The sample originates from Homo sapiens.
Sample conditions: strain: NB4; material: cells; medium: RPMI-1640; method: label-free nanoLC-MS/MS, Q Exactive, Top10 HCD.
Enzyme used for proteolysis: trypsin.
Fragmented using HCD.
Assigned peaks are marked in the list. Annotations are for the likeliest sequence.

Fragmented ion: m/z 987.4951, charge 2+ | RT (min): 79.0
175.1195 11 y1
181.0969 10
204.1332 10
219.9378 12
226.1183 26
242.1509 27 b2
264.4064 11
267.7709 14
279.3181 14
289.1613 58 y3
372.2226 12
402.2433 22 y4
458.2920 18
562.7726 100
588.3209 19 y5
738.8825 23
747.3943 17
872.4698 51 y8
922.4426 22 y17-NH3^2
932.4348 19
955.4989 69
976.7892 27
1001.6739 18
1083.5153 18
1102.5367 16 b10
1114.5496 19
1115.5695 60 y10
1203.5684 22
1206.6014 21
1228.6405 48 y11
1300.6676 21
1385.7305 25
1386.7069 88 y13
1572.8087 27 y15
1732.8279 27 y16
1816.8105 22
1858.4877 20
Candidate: IQC[Carbamidomethyl]SVSALNQ[Deamidated]GQVWIGGR
Probability correct: 65%
Other candidates: IQC[Carbamidomethyl]SVSALN[Deamidated]QGQVWIGGR [35%]
Positional isomers that this scan does not fully resolve.